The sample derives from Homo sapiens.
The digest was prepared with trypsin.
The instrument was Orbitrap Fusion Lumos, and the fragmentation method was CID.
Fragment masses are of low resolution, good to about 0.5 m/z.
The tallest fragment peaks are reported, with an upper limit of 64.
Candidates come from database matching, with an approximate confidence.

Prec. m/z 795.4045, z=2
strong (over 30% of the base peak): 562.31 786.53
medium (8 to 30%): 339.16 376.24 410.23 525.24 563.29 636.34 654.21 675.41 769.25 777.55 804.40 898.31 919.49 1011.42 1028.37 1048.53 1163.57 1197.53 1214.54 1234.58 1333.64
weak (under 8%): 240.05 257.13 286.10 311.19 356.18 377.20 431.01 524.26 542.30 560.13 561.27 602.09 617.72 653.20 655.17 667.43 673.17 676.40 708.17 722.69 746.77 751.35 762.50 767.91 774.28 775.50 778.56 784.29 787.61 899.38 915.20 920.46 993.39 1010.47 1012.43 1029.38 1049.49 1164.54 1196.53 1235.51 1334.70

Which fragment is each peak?
376.24 = y1 +K(tmt), 562.31 = y2 +W, 675.41 = y3 +I, 804.40 = y4 +E, 919.49 = y5 +D, 1048.53 = y6 +E, 1163.57 = y7 +D, 1234.58 = y8 +A, 1333.64 = y9 +V, 667.43 = y9 2+, 257.13 = b2 +QQ, 356.18 = b3 +V, 542.30 = b5 +AD, 915.20 = b8 +EDE, 1028.37 = b9 +I, 1214.54 = b10 +W, 240.05 = b2-NH3, 339.16 = b3-NH3, 410.23 = b4-NH3, 524.26 = b5-H2O, 525.24 = b5-NH3, 653.20 = b6-H2O, 654.21 = b6-NH3, 769.25 = b7-NH3, 898.31 = b8-NH3, 1010.47 = b9-H2O, 1011.42 = b9-NH3, 1196.53 = b10-H2O, 1197.53 = b10-NH3, 786.53 = prec-H2O 2+, 377.20 = y1 M+1, 563.29 = y2 M+1, 655.17 = b6-NH3 M+1, 676.40 = y3 M+1, 899.38 = b8-NH3 M+1, 920.46 = y5 M+1, 1012.43 = b9-NH3 M+1, 1029.38 = b9 M+1, 1049.49 = y6 M+1, 1164.54 = y7 M+1, 1235.51 = y8 M+1, 1334.70 = y9 M+1

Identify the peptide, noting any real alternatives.
QQVADEDEIWK(tmt) (prob. 99%)